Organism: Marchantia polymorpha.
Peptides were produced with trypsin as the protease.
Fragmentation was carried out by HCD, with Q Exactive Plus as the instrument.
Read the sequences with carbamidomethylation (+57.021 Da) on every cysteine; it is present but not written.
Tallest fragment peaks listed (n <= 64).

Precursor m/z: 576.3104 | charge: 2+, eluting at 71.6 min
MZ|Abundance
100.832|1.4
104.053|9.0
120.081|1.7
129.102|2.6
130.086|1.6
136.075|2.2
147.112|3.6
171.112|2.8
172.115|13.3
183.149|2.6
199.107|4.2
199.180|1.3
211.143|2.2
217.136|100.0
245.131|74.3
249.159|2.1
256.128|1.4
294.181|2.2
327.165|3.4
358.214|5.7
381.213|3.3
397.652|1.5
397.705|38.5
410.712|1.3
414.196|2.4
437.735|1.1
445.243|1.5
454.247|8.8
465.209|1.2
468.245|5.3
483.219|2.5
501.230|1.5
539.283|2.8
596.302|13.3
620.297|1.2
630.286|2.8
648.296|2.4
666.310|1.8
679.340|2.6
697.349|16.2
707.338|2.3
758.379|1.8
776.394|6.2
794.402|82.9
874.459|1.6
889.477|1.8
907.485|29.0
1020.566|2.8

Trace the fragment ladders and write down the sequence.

A precursor at m/z 576.3104 with charge 2+ means a neutral mass of 1150.606 Da.

The y-ion series, read from the C-terminus, with a start of 19.018 (water plus a proton):
y1 147.112: +128.094 = K
y2 294.181: +147.069 = F
y3 381.213: +87.032 = S
y4 468.245: +87.032 = S
y5 539.283: +71.038 = A
y6 596.302: +57.019 = G
y7 697.349: +101.047 = T
y8 794.402: +97.053 = P
y9 907.485: +113.083 = L/I
y10 1020.566: +113.081 = L/I
What is left from the last y ion to MH+: 131.05 = M

b series from the N-terminal end, starting value H+ (1.007):
b2 245.131: +244.124 = perhaps F + P, or L/I + M (order unknown)
b3 358.214: +113.083 = L/I

With a calculated mass of 1150.606 Da, MILPTGASSFK is the matched peptide. The mass differences alone cannot distinguish L from I.

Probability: 0.99
Identified fragments:
* 217.136 = a2+
* 794.402 = y8+
* 245.131 = b2+
* 397.705 = y8++
* 907.485 = y9+
* 697.349 = y7+
* 596.302 = y6+
* 104.053 = imm. M
* 454.247 = y9++
* 776.394 = y8-H2O+
* 358.214 = b3+
* 468.245 = y4+
* 199.107 = internal PT
* 147.112 = y1+
* 327.165 = internal PTGA
* 381.213 = y3+
* 539.283 = y5+
* 1020.566 = y10+
* 171.112 = internal PT-CO
* 129.102 = y1-H2O+
* 679.340 = y7-H2O+
* 183.149 = internal LP-CO
* 414.196 = internal PTGAS
* 211.143 = internal LP
* 294.181 = y2+
* 889.477 = y9-H2O+
* 120.081 = imm. F
* 130.086 = y1-NH3+
* 501.230 = internal PTGASS
* 445.243 = y9-H2O++
* 256.128 = internal PTG